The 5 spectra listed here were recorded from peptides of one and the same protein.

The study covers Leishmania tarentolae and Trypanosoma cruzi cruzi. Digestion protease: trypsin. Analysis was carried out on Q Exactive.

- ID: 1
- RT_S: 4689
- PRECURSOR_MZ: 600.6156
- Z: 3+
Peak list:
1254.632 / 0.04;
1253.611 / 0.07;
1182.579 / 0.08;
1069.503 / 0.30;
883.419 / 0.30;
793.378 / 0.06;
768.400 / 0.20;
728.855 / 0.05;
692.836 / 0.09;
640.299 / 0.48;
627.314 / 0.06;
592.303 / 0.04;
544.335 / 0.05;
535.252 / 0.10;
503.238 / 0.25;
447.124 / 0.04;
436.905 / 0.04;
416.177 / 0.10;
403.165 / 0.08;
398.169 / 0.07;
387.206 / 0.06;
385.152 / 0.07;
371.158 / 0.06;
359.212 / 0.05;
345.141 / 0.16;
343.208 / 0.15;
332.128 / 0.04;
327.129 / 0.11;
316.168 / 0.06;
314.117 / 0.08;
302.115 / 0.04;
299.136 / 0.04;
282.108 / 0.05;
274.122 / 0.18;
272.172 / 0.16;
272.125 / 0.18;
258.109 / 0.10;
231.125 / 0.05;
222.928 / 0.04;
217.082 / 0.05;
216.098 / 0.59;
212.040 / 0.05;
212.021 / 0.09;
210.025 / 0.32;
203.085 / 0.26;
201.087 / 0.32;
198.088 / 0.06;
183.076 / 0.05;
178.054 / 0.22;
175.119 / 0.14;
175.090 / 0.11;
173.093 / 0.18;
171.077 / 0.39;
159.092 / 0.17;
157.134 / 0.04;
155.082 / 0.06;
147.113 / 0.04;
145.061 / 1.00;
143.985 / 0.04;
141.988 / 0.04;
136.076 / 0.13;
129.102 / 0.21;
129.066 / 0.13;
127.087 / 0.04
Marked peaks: 175.119 -> y1, 272.172 -> y2, 343.208 -> y3, 503.238 -> y4, 640.299 -> y5, 768.400 -> y6, 883.419 -> y7, 1069.503 -> y8, 535.252 -> y8^2, 1182.579 -> y9, 1253.611 -> y10, 627.314 -> y10^2, 692.836 -> y11^2, 145.061 -> b2, 216.098 -> b3, 345.141 -> b4, 416.177 -> b5, 198.088 -> b3-H2O, 327.129 -> b4-H2O, 398.169 -> b5-H2O, 129.066 -> internal GA, 173.093 -> internal AE-CO, 175.090 -> internal AM-CO, 183.076 -> internal AE-H2O, 201.087 -> internal AE, 203.085 -> internal AM, 258.109 -> internal GAE, 272.125 -> internal AEA, 274.122 -> internal AMA, 302.115 -> internal WD, 314.117 -> internal EAM-H2O, 316.168 -> internal MAL, 332.128 -> internal EAM, 387.206 -> internal AMAL, 403.165 -> internal AEAM, 159.092 -> immonium W
Putative peptide: SGAEAMALWDKHC(+57.02)APR (99%)

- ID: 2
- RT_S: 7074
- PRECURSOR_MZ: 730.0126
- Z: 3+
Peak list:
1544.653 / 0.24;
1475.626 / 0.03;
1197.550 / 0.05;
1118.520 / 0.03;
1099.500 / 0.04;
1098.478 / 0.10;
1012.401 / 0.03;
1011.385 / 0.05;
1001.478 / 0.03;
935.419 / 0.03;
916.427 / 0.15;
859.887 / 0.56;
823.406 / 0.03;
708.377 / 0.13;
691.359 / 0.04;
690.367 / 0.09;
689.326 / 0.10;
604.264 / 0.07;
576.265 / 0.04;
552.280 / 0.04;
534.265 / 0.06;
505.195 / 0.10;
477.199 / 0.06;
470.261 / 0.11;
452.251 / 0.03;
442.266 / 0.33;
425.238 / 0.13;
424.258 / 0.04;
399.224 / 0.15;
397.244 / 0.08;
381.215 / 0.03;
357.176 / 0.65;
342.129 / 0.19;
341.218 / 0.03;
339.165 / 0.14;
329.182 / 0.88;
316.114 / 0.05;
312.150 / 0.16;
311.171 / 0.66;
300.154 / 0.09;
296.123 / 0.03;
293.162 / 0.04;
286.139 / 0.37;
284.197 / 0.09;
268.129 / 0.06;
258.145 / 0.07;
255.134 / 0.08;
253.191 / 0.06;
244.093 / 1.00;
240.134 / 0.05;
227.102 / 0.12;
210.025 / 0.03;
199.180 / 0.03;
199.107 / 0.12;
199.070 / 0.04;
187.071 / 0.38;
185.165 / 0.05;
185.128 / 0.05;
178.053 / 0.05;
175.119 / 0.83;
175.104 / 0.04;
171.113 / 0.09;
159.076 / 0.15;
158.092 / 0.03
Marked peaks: 175.119 -> y1, 552.280 -> y4, 708.377 -> y5, 823.406 -> y6, 689.326 -> y10^2, 859.887 -> y13^2, 916.427 -> y14^2, 1001.478 -> y16^2, 187.071 -> b2, 244.093 -> b3, 357.176 -> b4, 470.261 -> b5, 158.092 -> y1-NH3, 534.265 -> y4-H2O, 268.129 -> y4-NH3^2, 690.367 -> y5-H2O, 691.359 -> y5-NH3, 935.419 -> y7-NH3, 1098.478 -> y8-NH3, 1197.550 -> y9-NH3, 339.165 -> b4-H2O, 452.251 -> b5-H2O, 159.076 -> a2, 329.182 -> a4, 442.266 -> a5, 171.113 -> internal GL, 199.107 -> internal PE-CO, 227.102 -> internal PE, 284.197 -> internal GLL, 286.139 -> internal DGL, 342.129 -> internal PED, 399.224 -> internal DGLL, 505.195 -> internal PEDY, 604.264 -> internal PEDYV
Putative peptide: ADGLLPEDYVYEDRVYDR (99%)

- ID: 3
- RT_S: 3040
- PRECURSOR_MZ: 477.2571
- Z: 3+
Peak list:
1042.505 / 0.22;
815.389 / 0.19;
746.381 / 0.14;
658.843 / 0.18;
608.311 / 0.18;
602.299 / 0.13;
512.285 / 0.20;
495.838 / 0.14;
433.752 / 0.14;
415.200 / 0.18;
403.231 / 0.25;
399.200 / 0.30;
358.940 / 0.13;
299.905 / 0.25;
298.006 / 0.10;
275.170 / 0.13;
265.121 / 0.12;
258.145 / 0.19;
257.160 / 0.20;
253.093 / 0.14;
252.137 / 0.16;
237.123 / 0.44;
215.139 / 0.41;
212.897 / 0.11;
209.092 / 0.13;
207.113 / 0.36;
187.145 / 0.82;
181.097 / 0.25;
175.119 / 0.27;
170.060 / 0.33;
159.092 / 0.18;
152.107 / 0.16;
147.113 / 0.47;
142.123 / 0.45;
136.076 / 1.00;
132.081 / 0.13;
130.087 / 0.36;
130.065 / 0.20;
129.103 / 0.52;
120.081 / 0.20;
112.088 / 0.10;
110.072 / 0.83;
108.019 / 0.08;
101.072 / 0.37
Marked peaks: 147.113 -> y1, 275.170 -> y2, 403.231 -> y4, 433.752 -> y8^2, 608.311 -> y11^2, 658.843 -> y12^2, 215.139 -> b2, 129.103 -> y1-H2O, 130.087 -> y1-NH3, 257.160 -> y2-H2O, 258.145 -> y2-NH3, 187.145 -> a2, 237.123 -> internal TY-CO, 265.121 -> internal TY, 101.072 -> immonium Q, 110.072 -> immonium H, 112.088 -> immonium R-NH3, 136.076 -> immonium Y
Putative peptide: ITYADLRGHGAQK (99%)

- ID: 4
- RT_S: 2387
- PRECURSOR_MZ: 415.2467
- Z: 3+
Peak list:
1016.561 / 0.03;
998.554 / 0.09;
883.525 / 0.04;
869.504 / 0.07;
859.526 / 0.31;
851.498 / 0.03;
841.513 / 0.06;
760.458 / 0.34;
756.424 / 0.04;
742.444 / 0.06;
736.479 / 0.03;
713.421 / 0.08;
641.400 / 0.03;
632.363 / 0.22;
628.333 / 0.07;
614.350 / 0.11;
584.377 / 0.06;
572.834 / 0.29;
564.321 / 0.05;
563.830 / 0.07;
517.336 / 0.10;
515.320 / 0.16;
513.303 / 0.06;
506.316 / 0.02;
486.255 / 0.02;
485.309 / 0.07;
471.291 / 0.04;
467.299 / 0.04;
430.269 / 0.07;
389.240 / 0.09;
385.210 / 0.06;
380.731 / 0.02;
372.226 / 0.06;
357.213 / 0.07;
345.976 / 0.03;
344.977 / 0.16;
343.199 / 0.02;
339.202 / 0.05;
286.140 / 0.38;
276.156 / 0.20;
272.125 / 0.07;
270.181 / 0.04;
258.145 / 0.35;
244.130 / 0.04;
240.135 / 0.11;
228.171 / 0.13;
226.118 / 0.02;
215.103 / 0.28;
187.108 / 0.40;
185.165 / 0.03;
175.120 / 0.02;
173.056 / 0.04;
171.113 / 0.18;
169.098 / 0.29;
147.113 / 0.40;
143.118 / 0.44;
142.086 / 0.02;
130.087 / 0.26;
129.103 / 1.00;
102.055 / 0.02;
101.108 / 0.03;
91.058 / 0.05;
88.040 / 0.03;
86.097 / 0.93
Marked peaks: 147.113 -> y1, 276.156 -> y2, 389.240 -> y3, 517.336 -> y4, 632.363 -> y5, 760.458 -> y6, 380.731 -> y6^2, 859.526 -> y7, 430.269 -> y7^2, 515.320 -> y9^2, 572.834 -> y10^2, 215.103 -> b2, 272.125 -> b3, 385.210 -> b4, 129.103 -> y1-H2O, 130.087 -> y1-NH3, 258.145 -> y2-H2O, 614.350 -> y5-H2O, 742.444 -> y6-H2O, 841.513 -> y7-H2O, 506.316 -> y9-H2O^2, 563.830 -> y10-H2O^2, 564.321 -> y10-NH3^2, 187.108 -> a2, 244.130 -> a3, 357.213 -> a4, 143.118 -> internal GI-CO, 171.113 -> internal GI, 173.056 -> internal DG, 228.171 -> internal VK, 270.181 -> internal GIV, 286.140 -> internal DGI, 343.199 -> internal VKD, 372.226 -> internal KDK, 471.291 -> internal VKDK, 485.309 -> internal KDKI, 486.255 -> internal DKIE, 86.097 -> immonium L/I, 88.040 -> immonium D, 101.108 -> immonium K, 102.055 -> immonium E
Putative peptide: VDGIVKDKIEK (99%)

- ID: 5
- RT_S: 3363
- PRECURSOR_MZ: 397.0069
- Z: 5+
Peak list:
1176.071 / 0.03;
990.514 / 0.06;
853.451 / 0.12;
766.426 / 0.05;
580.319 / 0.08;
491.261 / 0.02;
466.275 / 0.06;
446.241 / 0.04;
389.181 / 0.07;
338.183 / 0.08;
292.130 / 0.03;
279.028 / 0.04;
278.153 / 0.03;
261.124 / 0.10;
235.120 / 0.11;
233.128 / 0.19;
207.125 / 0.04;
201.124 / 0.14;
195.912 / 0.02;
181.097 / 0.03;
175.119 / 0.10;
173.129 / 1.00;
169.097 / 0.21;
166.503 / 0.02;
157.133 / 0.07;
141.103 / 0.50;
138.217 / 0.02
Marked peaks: 175.119 -> y1, 338.183 -> y2, 580.319 -> y4, 766.426 -> y6, 853.451 -> y7, 990.514 -> y8, 201.124 -> b2, 466.275 -> b5, 173.129 -> a2, 141.103 -> internal PA-CO, 169.097 -> internal PA, 207.125 -> internal PH-CO, 233.128 -> internal PY-CO, 235.120 -> internal PH, 261.124 -> internal PY, 292.130 -> internal YQ, 389.181 -> internal PYQ
Putative peptide: SLPAPYQPHHSSVNKYR (99%)

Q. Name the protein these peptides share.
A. Uncharacterized protein (LtaPh_3007200, A0A640KLP6, Leishmania tarentolae).

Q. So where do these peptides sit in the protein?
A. SLPAPYQPHHSSVNKYR (47-63), SGAEAMALWDKHCAPR (133-148), ITYADLRGHGAQK (272-284), VDGIVKDKIEK (336-346), ADGLLPEDYVYEDRVYDR (349-366).

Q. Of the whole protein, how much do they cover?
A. That is 75 of 397 residues, so 19%.